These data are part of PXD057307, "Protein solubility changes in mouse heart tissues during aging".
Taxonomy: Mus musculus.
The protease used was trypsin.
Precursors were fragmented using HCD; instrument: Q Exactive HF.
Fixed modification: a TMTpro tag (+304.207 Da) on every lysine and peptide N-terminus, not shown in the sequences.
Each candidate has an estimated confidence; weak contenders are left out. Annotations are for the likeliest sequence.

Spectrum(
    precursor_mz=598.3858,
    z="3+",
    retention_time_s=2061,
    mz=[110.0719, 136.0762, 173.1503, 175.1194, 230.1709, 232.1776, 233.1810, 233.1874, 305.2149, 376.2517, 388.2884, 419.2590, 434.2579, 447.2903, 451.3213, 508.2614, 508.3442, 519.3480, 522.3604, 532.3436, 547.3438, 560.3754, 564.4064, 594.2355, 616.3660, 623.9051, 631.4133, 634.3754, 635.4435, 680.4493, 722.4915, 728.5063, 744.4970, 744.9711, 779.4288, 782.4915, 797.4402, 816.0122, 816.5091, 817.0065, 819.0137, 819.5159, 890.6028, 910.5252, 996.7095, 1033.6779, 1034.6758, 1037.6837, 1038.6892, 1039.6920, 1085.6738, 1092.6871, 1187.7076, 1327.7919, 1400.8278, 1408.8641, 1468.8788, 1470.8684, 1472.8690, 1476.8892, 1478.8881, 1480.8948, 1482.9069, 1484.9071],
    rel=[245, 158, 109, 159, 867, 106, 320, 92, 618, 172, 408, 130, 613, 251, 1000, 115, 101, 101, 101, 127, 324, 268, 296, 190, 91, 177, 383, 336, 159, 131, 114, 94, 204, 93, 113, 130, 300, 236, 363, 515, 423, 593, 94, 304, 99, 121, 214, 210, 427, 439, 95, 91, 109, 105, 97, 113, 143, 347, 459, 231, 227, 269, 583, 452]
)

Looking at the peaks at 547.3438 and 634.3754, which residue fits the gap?
That is a gap of 87.0316, so it matches serine (S) (residue mass 87.0320).

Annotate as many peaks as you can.
136.0762 → immonium Y
305.2149 → intact tag
434.2579 → b_1
451.3213 → y_1
519.3480 → a_2
547.3438 → b_2
616.3660 → b_3-H2O
623.9051 → y_5(2+)
634.3754 → b_3
680.4493 → y_6(2+)
779.4288 → b_4-H2O
797.4402 → b_4
910.5252 → b_5
996.7095 → y_3

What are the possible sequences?
EISYLKK
Estimated probability: 99%

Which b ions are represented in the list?
b1, b2, b3, b4 and b5.